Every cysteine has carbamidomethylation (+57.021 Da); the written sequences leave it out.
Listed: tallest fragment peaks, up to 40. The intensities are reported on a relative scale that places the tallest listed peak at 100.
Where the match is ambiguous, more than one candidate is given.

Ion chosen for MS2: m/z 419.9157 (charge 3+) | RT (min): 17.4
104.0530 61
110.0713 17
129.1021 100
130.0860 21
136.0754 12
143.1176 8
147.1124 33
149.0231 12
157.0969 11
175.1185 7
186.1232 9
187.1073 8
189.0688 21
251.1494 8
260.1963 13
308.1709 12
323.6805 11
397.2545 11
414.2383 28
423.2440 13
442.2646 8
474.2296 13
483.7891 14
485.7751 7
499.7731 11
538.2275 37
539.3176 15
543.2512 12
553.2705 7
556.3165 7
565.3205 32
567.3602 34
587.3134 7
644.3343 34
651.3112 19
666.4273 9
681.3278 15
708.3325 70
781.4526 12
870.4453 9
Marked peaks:
- 110.0713: imm H
- 129.1021: y1-H2O
- 130.0860: y1-NH3
- 136.0754: imm Y
- 147.1124: y1
- 260.1963: y2
- 308.1709: internal GLH
- 397.2545: y3
- 414.2383: precursor-NH3^3
- 483.7891: y9^2
- 499.7731: b9^2
- 556.3165: b10^2
- 565.3205: y10^2
- 567.3602: y5
- 666.4273: y6
- 781.4526: y7
Shortlist:
* KYGKDVGLHIK, secure, 99%
Formula: C58H96N16O15 | Explained intensity: 46% | Backbone bonds with an ion: 8 of 10 | Protein: Serine/threonine-protein kinase PRP4 homolog (PRP4K, Q13523) | Position in protein: 780-790 | Taxon: Homo sapiens | Order not shown by the fragments: G3-K4, G7-L8

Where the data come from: The sample material stems from Homo sapiens. Protein interactome samples (immunoprecipitation and other strategies) from HEK293T cells, digested and analysed by LC-MS/MS on a Q Exactive. Recorded for this sample: strain: HEK293T; material: cells. enzyme=trypsin. The peptide ions were fragmented by HCD.